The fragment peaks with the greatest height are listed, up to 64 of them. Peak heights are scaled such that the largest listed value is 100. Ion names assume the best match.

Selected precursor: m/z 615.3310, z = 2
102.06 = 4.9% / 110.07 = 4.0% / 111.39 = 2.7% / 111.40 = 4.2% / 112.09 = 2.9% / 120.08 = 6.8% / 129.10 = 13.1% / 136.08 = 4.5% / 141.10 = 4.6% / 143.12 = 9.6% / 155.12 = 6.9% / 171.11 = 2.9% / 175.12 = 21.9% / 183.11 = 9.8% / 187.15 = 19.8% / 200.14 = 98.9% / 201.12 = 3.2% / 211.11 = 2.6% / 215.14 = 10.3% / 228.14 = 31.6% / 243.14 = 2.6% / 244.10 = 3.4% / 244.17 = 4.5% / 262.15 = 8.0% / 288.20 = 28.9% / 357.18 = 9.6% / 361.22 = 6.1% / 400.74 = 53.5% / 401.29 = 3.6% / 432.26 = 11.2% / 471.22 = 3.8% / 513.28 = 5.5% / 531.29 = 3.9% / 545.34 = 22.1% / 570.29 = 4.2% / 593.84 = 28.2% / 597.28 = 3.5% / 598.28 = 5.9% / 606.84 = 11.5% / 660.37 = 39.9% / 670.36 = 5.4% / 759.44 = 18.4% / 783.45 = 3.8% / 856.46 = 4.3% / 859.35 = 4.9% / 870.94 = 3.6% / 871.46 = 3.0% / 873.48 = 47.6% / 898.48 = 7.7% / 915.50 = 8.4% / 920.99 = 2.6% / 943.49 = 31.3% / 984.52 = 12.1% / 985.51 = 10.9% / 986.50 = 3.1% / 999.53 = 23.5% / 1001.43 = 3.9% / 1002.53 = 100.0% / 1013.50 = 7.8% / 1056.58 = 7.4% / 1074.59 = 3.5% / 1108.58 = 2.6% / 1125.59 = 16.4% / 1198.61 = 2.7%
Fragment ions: 175.12 (y1 +R), 262.15 (y2 +S), 361.22 (y3 +V), 432.26 (y4 +A), 545.34 (y5 +L), 660.37 (y6 +D), 759.44 (y7 +V), 873.48 (y8 +N), 1002.53 (y9 +E), 228.14 (b2 +NI), 357.18 (b3 +E), 471.22 (b4 +N), 570.29 (b5 +V), 856.46 (y8-NH3), 984.52 (y9-H2O), 985.51 (y9-NH3), 211.11 (b2-NH3), 200.14 (a2), 143.12 (int AV-CO), 171.11 (int AV), 215.14 (int IE-CO), 243.14 (int IE), 244.10 (int EN), 102.06 (E immonium), 112.09 (R-NH3 immonium)
Possible identities:
  NIENVDLAVSR 0.99
Modifications: none
Elemental formula: C51H88N16O19
Precursor mass error: +5.1 ppm
Intensity explained: 57%
Cleavages seen: 9 of 10
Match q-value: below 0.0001

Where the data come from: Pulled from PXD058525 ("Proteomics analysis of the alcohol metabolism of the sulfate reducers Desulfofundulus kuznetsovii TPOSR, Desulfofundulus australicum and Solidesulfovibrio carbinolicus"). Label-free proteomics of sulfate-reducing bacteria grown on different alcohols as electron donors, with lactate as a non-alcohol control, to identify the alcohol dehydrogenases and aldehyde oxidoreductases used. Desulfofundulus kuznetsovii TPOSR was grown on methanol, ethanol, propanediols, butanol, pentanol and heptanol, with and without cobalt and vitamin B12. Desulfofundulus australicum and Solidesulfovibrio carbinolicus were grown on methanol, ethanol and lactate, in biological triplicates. For digestion, trypsin was used. MS instrument: Orbitrap Exploris 480 | fragmentation: HCD.